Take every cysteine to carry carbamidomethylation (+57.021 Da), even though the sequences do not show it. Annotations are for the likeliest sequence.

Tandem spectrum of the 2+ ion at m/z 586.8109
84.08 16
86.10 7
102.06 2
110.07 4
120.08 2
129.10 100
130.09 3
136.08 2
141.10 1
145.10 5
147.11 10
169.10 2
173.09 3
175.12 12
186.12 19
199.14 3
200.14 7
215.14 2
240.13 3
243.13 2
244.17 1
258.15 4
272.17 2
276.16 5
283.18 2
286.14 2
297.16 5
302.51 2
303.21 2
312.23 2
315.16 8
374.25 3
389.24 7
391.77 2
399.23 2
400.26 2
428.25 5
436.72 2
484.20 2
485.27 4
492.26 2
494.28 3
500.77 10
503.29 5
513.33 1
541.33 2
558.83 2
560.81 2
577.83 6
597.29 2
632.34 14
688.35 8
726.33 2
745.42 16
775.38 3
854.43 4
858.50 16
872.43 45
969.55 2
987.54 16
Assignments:
- 84.08: imm. K-NH3
- 86.10: imm. L/I
- 102.06: imm. E
- 129.10: y1-H2O
- 130.09: y1-NH3
- 145.10: a2
- 147.11: y1
- 173.09: b2
- 258.15: y2-H2O
- 276.16: y2
- 283.18: b3-H2O
- 389.24: y3
- 436.72: y8++
- 484.20: PSPSD internal
- 485.27: b5
- 492.26: y9-NH3++
- 500.77: y9++
- 688.35: y6
- 775.38: y7
- 854.43: y8-H2O
- 872.43: y8
Suggested sequence: TAKPSPSDIEK 0.99
PTMs: none
Chemical formula: C50H85N13O19
Matched intensity: 56%
Cleavages seen: 7 of 10
Precursor neutral mass: 1171.607 Da
Residues the ladder does not order: T1-A2, P6-D8
Another precursor seems to contribute: GKELLEEAKR (2+, m/z 586.84): y1 175.12, b2 186.12, y2 303.21, b3 315.16, y3 374.25, b4 428.25, y4 503.29, b5 541.33, y5 632.34, y6 745.42, y7 858.50, y8 987.54

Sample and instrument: The material is from Nasonia vitripennis. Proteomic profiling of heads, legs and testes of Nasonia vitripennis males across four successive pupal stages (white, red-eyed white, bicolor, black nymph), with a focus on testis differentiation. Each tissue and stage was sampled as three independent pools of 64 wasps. Protease used: trypsin. The instrument used was Q Exactive HF.